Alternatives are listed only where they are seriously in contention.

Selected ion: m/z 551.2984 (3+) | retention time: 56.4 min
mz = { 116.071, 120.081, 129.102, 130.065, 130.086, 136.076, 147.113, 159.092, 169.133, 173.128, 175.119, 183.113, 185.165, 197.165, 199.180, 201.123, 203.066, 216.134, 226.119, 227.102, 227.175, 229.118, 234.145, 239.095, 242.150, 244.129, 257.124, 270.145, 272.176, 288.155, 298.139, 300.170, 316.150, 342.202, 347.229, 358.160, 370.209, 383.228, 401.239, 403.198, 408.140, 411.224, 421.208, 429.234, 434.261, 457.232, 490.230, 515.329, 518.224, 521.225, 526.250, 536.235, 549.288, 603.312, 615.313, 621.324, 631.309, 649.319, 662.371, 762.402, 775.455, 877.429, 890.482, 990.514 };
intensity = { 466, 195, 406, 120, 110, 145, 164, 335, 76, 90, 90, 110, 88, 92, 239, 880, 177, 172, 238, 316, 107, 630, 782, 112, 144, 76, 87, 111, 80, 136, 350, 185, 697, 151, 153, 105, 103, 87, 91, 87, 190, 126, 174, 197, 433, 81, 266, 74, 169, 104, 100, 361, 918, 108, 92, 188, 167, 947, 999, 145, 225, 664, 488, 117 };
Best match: KYEDLIDIIDSISK, 0.99
Theoretical neutral mass: 1650.8716 Da
Matched intensity: 77%
Cleavages seen: 11 of 13
Organism: Aliivibrio salmonicida
Neutral mass: 1650.873 Da
Residues the ladder does not order: K1-E3
Peak annotations: 662.371 -> y6 | 649.319 -> b5 | 549.288 -> y5 | 201.123 -> internal-SI | 234.145 -> y2 | 316.150 -> internal-IDS | 877.429 -> b7 | 229.118 -> internal-DL | 890.482 -> y8 | 434.261 -> y4 | 129.102 -> y1-H2O | 536.235 -> b4 | 298.139 -> internal-IDS-H2O | 199.180 -> internal-LI-CO | 775.455 -> y7 | 429.234 -> internal-IIDS | 408.140 -> internal-YED | 621.324 -> a5 | 203.066 -> internal-DS | 421.208 -> b3 | 216.134 -> y2-H2O | 518.224 -> b4-H2O | 631.309 -> b5-H2O | 147.113 -> y1 | 347.229 -> y3 | 342.202 -> internal-DLI | 136.076 -> immonium Y | 762.402 -> b6 | 288.155 -> internal-SIS | 990.514 -> b8 | 270.145 -> internal-SIS-H2O | 130.086 -> y1-NH3 | 183.113 -> internal-SI-H2O | 227.175 -> internal-LI | 358.160 -> internal-EDL | 521.225 -> internal-YEDL | 173.128 -> internal-SI-CO | 403.198 -> b3-H2O | 457.232 -> internal-DLID

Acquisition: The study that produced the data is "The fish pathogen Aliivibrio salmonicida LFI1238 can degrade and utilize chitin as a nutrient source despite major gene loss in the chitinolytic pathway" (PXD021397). Organism of origin: Aliivibrio salmonicida LFI1238. The sample: strain: LFI1238; medium: minimal medium with 1% beta-chitin as sole carbon source; time: mid-exponential phase. The protease here was trypsin. These are HCD spectra acquired on Q Exactive.